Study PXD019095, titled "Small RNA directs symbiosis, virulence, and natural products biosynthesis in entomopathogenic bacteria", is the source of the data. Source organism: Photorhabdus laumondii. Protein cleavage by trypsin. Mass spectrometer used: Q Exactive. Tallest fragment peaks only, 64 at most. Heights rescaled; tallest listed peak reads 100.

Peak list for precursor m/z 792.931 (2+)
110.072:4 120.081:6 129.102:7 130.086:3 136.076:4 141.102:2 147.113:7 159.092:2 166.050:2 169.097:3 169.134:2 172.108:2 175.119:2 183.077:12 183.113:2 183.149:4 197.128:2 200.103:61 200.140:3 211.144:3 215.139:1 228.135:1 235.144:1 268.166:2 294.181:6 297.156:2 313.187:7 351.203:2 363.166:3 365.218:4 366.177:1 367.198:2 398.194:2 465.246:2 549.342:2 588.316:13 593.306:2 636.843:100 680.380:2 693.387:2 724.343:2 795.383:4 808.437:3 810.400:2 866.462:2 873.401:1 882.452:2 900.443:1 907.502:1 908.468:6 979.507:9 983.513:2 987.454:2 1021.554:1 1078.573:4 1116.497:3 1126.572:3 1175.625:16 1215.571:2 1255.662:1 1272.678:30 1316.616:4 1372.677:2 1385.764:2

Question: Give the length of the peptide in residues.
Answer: It has 15 residues.

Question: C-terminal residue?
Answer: Lysine (K)

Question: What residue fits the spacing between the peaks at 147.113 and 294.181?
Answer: Measured gap 147.068 versus residue mass 147.068: a match to phenylalanine (F).

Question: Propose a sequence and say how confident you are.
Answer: AQLPPGNVQMALAFK
Estimated probability: 99%

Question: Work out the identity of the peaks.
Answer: 120.081 (imm(F)) | 129.102 (y1-H2O) | 130.086 (y1-NH3) | 147.113 (y1) | 172.108 (a2) | 183.077 (b2-NH3) | 183.149 (LP-CO internal) | 200.103 (b2) | 200.140 (VQ-CO internal) | 211.144 (LP internal) | 228.135 (VQ internal) | 294.181 (y2) | 313.187 (b3) | 365.218 (y3) | 366.177 (PPGN internal) | 465.246 (PPGNV internal) | 549.342 (y5) | 588.316 (y11 2+) | 593.306 (PPGNVQ internal) | 636.843 (y12 2+) | 680.380 (y6) | 693.387 (y13 2+) | 808.437 (y7) | 907.502 (y8) | 1021.554 (y9) | 1078.573 (y10) | 1175.625 (y11) | 1255.662 (y12-NH3) | 1272.678 (y12) | 1385.764 (y13)